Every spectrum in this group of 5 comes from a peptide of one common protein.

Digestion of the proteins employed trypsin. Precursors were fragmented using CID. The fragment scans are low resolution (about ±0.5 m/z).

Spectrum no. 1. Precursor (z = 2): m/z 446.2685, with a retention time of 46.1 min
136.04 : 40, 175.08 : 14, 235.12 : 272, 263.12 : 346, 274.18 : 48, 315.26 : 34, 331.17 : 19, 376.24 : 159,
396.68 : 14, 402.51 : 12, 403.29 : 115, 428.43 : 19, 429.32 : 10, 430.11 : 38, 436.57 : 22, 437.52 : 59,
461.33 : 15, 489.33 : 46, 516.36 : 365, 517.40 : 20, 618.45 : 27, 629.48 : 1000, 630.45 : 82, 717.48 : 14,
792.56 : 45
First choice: VYILEVR (0.99)
Identified fragments:
y5 629.48
y4 516.36
b2 263.12
a2 235.12
b3 376.24
y3 403.29
y5 isotope 630.45
precursor-H2O(2+) 437.52
y2 274.18
b4 489.33
y6 792.56
imm. Y 136.04
y5(2+) 315.26
b5 618.45
y4 isotope 517.40
b6 717.48

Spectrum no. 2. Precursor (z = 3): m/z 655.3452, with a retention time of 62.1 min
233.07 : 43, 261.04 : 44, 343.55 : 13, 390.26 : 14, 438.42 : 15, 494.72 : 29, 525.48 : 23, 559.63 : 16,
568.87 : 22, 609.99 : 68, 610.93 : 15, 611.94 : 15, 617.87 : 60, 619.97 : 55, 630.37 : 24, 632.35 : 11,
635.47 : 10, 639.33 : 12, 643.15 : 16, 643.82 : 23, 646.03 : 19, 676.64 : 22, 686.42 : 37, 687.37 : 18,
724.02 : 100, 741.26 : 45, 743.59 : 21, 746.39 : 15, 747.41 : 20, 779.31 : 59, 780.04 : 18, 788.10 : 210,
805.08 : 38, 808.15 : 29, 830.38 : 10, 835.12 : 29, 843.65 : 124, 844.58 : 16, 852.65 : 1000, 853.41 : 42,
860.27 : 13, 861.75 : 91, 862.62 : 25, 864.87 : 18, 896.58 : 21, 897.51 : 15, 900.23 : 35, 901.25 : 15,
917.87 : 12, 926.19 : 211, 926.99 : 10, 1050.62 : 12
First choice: LFEQEVTEIKDGTVEVK (0.99)
Identified fragments:
y15(2+) 852.65
y16(2+) 926.19
y14(2+) 788.10
y15-H2O(2+) 843.65
y13(2+) 724.02
y16(3+) 617.87
b2 261.04
a2 233.07
b12-H2O(2+) 686.42
y9(2+) 494.72
b5-NH3 630.37
y15(3+) 568.87

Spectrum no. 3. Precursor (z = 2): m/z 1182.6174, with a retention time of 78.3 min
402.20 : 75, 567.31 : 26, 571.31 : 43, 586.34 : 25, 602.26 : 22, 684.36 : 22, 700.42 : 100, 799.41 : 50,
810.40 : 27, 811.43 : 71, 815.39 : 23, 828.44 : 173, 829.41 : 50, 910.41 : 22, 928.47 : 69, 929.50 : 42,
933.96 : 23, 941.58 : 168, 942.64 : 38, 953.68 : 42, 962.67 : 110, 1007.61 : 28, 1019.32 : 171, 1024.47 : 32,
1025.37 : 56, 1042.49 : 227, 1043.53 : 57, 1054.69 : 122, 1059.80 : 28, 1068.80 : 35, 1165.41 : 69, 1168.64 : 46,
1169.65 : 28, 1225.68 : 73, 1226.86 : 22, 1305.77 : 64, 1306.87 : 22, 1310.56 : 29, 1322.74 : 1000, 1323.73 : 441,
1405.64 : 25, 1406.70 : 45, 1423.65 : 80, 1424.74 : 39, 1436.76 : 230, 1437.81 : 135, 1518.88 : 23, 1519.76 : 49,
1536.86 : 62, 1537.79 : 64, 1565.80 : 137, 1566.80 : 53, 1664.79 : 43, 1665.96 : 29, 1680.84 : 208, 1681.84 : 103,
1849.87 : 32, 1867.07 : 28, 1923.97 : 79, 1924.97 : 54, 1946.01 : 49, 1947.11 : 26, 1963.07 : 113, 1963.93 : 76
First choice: IDVIGWDENPGNLIQNALSPAK (0.99)
Identified fragments:
y13 1322.74
y13 isotope 1323.73
y14 1436.76
b9 1042.49
y16 1680.84
y8 828.44
y19(2+) 1019.32
y9 941.58
y15 1565.80
y14 isotope 1437.81
y10 1054.69
b18 1963.07
y18(2+) 962.67
y16 isotope 1681.84
y7 700.42
b13 1423.65
y18 1923.97
b18 isotope 1963.93
y4 402.20
y12 1225.68
y8-NH3 811.43
b8 928.47
y13-NH3 1305.77
b14 isotope 1537.79
b14 1536.86
b9 isotope 1043.53
b9-NH3 1025.37
y18 isotope 1924.97
y15 isotope 1566.80
y8 isotope 829.41
b7 799.41
b18-NH3 1946.01
b14-NH3 1519.76
y11 1168.64
b13-NH3 1406.70
b15 1664.79
b8 isotope 929.50
b13 isotope 1424.74
y9 isotope 942.64
y20(2+) 1068.80
b9-H2O 1024.47
b12 1310.56
b15 isotope 1665.96
y11 isotope 1169.65
y17 1867.07
y8-H2O 810.40
b18-NH3 isotope 1947.11
y6 586.34
b13-H2O 1405.64
y17(2+) 933.96
b14-H2O 1518.88
b6 684.36
b8-H2O 910.41
y12 isotope 1226.86
y13-NH3 isotope 1306.87

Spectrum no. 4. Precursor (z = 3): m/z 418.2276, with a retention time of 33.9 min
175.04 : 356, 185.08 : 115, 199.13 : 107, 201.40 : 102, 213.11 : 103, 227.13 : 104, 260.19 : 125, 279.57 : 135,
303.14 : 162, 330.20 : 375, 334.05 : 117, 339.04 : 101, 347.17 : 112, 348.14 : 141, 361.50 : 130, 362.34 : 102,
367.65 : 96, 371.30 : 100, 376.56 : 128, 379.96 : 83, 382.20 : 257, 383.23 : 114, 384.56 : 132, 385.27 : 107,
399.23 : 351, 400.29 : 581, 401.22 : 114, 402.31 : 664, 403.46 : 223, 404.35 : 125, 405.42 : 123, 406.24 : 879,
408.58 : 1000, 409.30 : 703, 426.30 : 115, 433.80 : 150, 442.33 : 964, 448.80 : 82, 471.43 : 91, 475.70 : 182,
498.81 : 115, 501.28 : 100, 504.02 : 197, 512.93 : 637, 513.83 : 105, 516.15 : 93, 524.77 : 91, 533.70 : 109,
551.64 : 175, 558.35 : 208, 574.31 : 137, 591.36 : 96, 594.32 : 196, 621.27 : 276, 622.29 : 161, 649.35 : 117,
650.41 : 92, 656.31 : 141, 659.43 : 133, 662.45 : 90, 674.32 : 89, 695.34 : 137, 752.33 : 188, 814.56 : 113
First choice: EHDIVTGVVQR (0.99)
Identified fragments:
y3 402.31
y6(2+) 330.20
y1 175.04
b3 382.20
y3 isotope 403.46
y5 558.35
b5 594.32
b7 752.33
b9(2+) 475.70
y2 303.14
b6(2+) 348.14
b6 695.34
y6 659.43
b8(2+) 426.30
y3-NH3 385.27
y4 501.28
y7(2+) 379.96

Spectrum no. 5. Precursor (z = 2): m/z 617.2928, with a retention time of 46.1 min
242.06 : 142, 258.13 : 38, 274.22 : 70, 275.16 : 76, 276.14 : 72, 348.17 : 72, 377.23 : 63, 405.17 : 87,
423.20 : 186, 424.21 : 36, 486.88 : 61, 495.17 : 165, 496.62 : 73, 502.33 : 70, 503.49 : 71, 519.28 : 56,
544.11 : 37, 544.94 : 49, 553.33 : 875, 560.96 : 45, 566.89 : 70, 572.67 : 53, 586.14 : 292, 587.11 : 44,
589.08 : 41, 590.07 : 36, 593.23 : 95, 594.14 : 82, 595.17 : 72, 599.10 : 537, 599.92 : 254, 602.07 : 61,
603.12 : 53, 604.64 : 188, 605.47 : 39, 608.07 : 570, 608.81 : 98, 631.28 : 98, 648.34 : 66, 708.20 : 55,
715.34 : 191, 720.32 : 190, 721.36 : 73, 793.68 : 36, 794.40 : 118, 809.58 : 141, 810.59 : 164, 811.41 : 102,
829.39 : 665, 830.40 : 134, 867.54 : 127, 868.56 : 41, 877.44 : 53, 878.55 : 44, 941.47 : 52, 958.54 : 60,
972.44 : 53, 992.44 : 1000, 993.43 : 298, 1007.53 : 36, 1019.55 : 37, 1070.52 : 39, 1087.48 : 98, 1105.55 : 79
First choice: GAIYNEYFEK (0.99)
Identified fragments:
y7 992.44
y8(2+) 553.33
y6 829.39
precursor-H2O(2+) 608.07
y7 isotope 993.43
y5 715.34
y3 423.20
b3 242.06
y6 isotope 830.40
b7-NH3 794.40
b6-NH3 631.28
b9 1087.48
b4 405.17
y8 1105.55
y2 276.14
b6 648.34
a4 377.23
b8 958.54
b5 519.28
b8-NH3 941.47
b9-NH3 1070.52
y2-H2O 258.13
y3 isotope 424.21

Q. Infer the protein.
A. Transcription termination/antitermination protein NusA (nusA, A0A1M6CCX3, Butyrivibrio fibrisolvens).

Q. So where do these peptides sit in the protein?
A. GAIYNEYFEK (127-136), EHDIVTGVVQR (137-147), VYILEVR (183-189), LFEQEVTEIKDGTVEVK (210-226), IDVIGWDENPGNLIQNALSPAK (273-294).

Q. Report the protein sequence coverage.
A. 17% (67 of 397 residues).